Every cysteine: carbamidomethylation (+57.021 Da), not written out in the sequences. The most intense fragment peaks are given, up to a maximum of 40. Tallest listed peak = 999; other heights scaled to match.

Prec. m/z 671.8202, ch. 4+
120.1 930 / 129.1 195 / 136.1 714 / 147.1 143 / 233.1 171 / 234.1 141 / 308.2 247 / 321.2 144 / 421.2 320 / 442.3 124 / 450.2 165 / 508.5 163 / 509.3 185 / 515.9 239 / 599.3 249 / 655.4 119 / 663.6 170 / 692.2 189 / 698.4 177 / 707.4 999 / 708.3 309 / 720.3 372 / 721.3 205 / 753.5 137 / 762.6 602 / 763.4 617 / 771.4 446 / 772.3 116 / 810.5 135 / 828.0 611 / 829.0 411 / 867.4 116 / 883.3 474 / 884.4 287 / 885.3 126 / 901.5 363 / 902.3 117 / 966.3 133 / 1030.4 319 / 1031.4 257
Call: GLHLPMAYFLQSEACHHLEESSK 0.99
Mods: only the fixed ones | Matched intensity: 71% | Cleavages seen: 15 of 22 | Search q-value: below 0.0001 | Protein: E3 SUMO-protein ligase RanBP2 (Nup358, A0A0B4K7J2) | Protein positions: 734-756 | Taxon: Drosophila melanogaster | Observed mass: 2683.252 Da | Residues the ladder does not order: G1-H3, P5-A7, A14-C15, L18-E19
Annotation:
y1	147.1
y2	234.1
y3	321.2
y4	450.2
y6	692.2
y8	966.3
y10++	599.3
y11++	663.6
y12++	707.4
y13++	771.4
y14++	828.0
y15++	901.5
b3	308.2
b4	421.2
b7	720.3
b8	883.3
b8++	442.3
b9	1030.4
b9++	515.9
y12-H2O++	698.4
immonium F	120.1
immonium Y	136.1
b7 13C	721.3
b8 13C	884.4
b9 13C	1031.4

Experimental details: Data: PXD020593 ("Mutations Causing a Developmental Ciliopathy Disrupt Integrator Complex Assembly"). Species in the dataset: Drosophila melanogaster and Homo sapiens. Recorded for this sample: strain: S2. Digestion enzyme: trypsin. Instrument of acquisition: Orbitrap Fusion. Low-resolution MS/MS; allow 0.5 m/z on fragment masses.